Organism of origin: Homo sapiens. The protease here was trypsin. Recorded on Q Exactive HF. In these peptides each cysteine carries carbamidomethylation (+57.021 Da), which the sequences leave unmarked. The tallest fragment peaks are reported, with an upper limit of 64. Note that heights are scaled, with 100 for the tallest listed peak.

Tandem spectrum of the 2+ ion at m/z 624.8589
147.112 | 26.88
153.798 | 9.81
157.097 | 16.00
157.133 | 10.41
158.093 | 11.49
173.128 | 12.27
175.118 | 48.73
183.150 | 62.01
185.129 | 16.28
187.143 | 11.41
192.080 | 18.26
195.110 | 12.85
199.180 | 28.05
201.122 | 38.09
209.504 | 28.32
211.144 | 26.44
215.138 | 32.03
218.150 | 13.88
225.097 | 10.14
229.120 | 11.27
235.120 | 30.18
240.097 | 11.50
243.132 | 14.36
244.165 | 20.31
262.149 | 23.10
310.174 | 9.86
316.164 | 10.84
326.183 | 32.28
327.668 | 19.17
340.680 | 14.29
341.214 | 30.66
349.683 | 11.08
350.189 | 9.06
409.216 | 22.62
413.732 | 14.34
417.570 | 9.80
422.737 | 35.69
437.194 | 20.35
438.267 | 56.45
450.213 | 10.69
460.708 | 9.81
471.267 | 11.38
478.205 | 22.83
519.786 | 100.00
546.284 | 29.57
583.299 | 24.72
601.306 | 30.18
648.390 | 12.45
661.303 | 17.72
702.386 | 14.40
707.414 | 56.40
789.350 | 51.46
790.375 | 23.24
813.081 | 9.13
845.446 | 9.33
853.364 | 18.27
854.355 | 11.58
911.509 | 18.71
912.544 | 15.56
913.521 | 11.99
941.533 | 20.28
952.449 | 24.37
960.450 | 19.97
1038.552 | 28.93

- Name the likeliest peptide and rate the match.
  PLPPHPATPPPK
Probability correct: 0.99

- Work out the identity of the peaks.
  147.11  y1
183.15  a2
211.14  b2
244.17  y2
341.21  y3
413.73  y8-H2O^2
422.74  y8^2
438.27  y4
471.27  y9^2
519.79  y10^2
601.31  internal PPHPAT
707.41  y7
941.53  y9
1038.55  y10

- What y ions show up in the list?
  y1, y2, y3, y4, y7, y8, y9 and y10.

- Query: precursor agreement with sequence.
  Against the calculated m/z of 624.8586, the error is +0.5 ppm.